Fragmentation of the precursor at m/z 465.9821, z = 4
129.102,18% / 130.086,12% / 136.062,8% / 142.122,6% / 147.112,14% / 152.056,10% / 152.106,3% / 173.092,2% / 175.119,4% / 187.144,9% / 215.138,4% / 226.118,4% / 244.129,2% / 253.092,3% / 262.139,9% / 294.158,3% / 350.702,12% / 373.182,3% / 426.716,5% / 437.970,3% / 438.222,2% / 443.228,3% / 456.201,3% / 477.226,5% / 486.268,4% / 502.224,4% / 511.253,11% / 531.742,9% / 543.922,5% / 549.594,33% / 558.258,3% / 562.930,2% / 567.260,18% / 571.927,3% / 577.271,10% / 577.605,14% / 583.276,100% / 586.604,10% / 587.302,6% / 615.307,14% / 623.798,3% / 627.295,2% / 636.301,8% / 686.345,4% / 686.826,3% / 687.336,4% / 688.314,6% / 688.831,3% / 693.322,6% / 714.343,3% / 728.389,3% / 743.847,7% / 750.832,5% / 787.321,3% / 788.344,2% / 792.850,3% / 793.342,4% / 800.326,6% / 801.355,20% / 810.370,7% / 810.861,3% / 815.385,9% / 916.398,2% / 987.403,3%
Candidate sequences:
1. LTDREIAEGRNETNDK (very strong, 99%)
Modified residues: none | Precursor error: +1.1 ppm | Explained intensity: 55% | Backbone bonds with an ion: 10 of 15 | Protein match: Amidophosphoribosyltransferase (purF, A0A0H3C8U0) | Residues: 477-492 | Measured neutral mass: 1859.899 Da
Fragment ions: y1-H2O = 129.10, y1-NH3 = 130.09, y1 = 147.11, a2 = 187.14, b2 = 215.14, y2-H2O = 244.13, y2 = 262.14, int TDR = 373.18, y4 = 477.23, b4 = 486.27, int TDRE = 502.22, y13^3+ = 511.25, y9^2+ = 531.74, y14^3+ = 549.59, y10-H2O^2+ = 558.26, y10^2+ = 567.26, y15^3+ = 583.28, b5 = 615.31, y11^2+ = 623.80, b6 = 728.39

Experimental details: Source species: Caulobacter vibrioides NA1000. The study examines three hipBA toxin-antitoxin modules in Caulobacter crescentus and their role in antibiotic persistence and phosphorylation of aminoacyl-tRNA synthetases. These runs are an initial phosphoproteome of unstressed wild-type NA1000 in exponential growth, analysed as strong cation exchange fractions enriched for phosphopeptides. Conditions of this sample: strain: NA1000; material: cells; genotype: wild type; time: exponential phase; medium: PYE; extract: SCX fraction, IMAC phosphopeptide enrichment. Enzyme: trypsin. MS instrument: Q Exactive | fragmentation: HCD.